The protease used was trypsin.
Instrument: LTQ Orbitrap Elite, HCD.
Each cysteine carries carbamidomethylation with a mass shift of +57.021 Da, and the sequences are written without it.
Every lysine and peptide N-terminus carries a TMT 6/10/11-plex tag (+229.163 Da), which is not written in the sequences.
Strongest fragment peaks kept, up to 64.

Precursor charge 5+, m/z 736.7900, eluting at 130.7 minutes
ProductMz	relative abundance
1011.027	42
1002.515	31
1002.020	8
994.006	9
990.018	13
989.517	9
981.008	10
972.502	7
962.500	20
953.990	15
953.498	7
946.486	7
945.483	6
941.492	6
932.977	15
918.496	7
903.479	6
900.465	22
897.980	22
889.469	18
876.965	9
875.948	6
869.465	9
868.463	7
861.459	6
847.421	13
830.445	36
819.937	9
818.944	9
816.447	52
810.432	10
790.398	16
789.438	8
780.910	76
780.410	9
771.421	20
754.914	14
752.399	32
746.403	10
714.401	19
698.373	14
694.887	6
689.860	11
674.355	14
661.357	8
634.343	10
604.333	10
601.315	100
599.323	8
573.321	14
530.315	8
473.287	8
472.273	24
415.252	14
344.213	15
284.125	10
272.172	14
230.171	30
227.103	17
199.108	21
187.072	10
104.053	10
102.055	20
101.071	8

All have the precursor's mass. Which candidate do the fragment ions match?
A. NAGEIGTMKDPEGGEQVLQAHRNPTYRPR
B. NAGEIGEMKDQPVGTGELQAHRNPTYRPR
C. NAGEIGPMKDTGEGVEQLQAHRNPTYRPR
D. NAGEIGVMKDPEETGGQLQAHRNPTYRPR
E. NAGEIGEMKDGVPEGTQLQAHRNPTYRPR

NAGEIGEMKDGVPEGTQLQAHRNPTYRPR, choice E. Tally of matched b and y ions: 15 for A, 17 for B, 15 for C, 16 for D and 24 for E.

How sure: confident
Ion assignments: imm(Q) = 101.071; imm(E) = 102.055; imm(M) = 104.053; int. GE = 187.072; int. PT = 199.108; int. PE = 227.103; cleaved tag = 230.171; y2 = 272.172; int. PEG = 284.125; b1 = 344.213; b2 = 415.252; b3 = 472.273; int. KDG = 530.315; a4 = 573.321; b4 = 601.315; int. MKD = 604.333; y10++ = 634.343; int. MKDG = 661.357; y17+++ = 674.355; y11-NH3++ = 689.860; b9++ = 694.887; y11++ = 698.373; b5 = 714.401; y12-NH3++ = 746.403; b10++ = 752.399; y12++ = 754.914; b6 = 771.421; b11++ = 780.910; y6 = 789.438; y13-NH3++ = 810.432; y13++ = 818.944; b12++ = 830.445; y14++ = 869.465; y15-NH3++ = 889.469; y15++ = 897.980; b7 = 900.465; y7 = 903.479; y16-H2O++ = 953.498; y16-NH3++ = 953.990; y16++ = 962.500; y24+++ = 989.517; y17-H2O++ = 1002.020; y17-NH3++ = 1002.515; y17++ = 1011.027